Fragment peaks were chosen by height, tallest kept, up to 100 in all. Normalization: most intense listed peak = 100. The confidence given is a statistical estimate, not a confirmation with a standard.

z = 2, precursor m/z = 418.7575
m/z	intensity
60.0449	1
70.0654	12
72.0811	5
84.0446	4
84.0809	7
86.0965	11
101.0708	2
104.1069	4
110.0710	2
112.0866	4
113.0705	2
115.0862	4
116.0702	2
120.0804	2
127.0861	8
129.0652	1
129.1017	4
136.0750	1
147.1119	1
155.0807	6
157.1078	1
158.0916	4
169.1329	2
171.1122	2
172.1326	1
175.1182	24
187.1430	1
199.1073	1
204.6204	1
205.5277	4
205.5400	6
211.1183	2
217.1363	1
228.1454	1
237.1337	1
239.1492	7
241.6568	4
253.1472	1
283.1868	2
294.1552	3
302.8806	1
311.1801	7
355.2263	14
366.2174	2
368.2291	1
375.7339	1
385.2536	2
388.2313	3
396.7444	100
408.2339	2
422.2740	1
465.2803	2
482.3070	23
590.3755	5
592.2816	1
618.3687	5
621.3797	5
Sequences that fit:
- (+26.02)-TARPPLR (prob. 0.85)
- something else (prob. 0.15)
Monoisotopic mass: 835.5028 Da
Error: -2.8 ppm
Bond coverage: 5 of 6
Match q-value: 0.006
Interpreted peaks: 175.1182 -> y1 | 385.2536 -> y3 | 482.3070 -> y4 | 241.6568 -> y4(2+) | 355.2263 -> y6(2+) | 199.1073 -> b2 | 157.1078 -> y1-H2O | 158.0916 -> y1-NH3 | 368.2291 -> y3-NH3 | 465.2803 -> y4-NH3 | 621.3797 -> y5-NH3 | 171.1122 -> a2 | 70.0654 -> Imm-P | 86.0965 -> Imm-L/I | 112.0866 -> Imm-R-NH3

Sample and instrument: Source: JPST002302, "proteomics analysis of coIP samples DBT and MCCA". The sample material stems from Mus musculus. Sample details: treatment: anti-DBT antibody pull-down. The protease here was trypsin. Fragment spectra were generated by HCD and measured on Q Exactive.